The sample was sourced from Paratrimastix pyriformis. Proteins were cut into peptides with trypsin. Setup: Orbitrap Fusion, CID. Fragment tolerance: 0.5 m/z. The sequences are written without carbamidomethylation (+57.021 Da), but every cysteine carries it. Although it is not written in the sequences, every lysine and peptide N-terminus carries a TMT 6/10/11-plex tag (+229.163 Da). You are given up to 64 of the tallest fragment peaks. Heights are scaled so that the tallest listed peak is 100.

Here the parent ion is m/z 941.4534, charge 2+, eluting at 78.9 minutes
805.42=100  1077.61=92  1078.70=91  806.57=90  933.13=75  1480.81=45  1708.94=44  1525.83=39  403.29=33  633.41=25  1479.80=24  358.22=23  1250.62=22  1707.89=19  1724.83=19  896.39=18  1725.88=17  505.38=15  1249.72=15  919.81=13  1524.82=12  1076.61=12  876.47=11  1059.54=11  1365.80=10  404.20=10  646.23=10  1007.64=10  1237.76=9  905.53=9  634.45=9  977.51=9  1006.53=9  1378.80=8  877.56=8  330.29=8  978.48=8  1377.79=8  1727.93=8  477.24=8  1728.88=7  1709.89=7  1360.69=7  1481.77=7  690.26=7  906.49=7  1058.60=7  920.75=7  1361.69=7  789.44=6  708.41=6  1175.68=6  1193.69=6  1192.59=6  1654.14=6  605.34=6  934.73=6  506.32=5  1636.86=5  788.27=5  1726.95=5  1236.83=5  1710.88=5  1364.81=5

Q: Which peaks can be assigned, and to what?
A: 403.29 (y(3)+), 646.23 (y(6)+), 905.53 (y(8)+), 1006.53 (y(9)+), 1077.61 (y(10)+), 1192.59 (y(11)+), 1249.72 (y(12)+), 1377.79 (y(13)+), 1524.82 (y(14)+), 358.22 (b(1)+), 505.38 (b(2)+), 633.41 (b(3)+), 805.42 (b(5)+), 876.47 (b(6)+), 977.51 (b(7)+), 1076.61 (b(8)+), 1236.83 (b(9)+), 1364.81 (b(11)+), 1479.80 (b(12)+), 1707.89 (b(14)+), 789.44 (y(7)-NH3+), 1175.68 (y(11)-NH3+), 1360.69 (y(13)-NH3+), 1058.60 (b(8)-H2O+), 330.29 (a(1)+), 477.24 (a(2)+), 605.34 (a(3)+), 1059.54 (y(10)-H2O+ or b(8)-NH3+), 404.20 (y(3)+ 13C), 506.32 (b(2)+ 13C), 634.45 (b(3)+ 13C), 877.56 (b(6)+ 13C), 1361.69 (y(13)-NH3+ 13C), 1378.80 (y(13)+ 13C)

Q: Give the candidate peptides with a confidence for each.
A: QFQGDATVCGADIDR 99%

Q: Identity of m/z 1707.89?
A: Ion: b(14)+. m/z: 1707.89. Corresponds to the first 14 residues (QFQGDATVCGADID), charge 1+.

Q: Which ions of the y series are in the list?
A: y3, y6, y8, y9, y10, y11, y12, y13 and y14.

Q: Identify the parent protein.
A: Glycoside hydrolase family 25 protein (PAPYR_7846, A0ABQ8UC13), residues 191 to 205.

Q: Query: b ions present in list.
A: b1, b2, b3, b5, b6, b7, b8, b9, b11, b12 and b14.